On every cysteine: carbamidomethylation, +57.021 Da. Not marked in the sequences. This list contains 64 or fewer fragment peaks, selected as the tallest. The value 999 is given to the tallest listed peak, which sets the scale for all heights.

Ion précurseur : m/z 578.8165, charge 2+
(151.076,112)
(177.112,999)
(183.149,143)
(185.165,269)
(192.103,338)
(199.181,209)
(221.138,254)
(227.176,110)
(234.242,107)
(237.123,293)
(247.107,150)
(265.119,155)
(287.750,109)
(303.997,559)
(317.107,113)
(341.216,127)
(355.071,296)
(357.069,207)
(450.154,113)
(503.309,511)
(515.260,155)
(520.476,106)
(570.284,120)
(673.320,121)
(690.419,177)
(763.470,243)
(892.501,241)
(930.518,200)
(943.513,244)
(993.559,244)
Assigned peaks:
763.47,y6
892.50,y7 +E
993.56,y8 +T
265.12,b2 +YT
247.11,b2-18
237.12,a2
Best hit: YTEYNLILK
ID confidence: probable, 90%
Elemental formula: C55H85N11O16
Theoretical neutral mass: 1155.6176 Da
Error: +0.8 ppm
Backbone bonds with an ion: 3 of 8
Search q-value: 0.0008
Source protein: Small ribosomal subunit protein mS26 (mrps26, Q6DH29)
Position in protein: 63-71
Protein's organism: Danio rerio
Precursor neutral mass: 1155.618 Da

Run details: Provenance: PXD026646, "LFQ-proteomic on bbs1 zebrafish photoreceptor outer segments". The sample comes from Danio rerio. Experimental condition: material: photoreceptor outer segments (retina); genotype: bbs1 knockout; time: adult, 5 months; extract: sucrose gradient enriched outer segments. Proteolysis: trypsin. For these measurements the instrument was Q Exactive HF and fragmentation was done by HCD.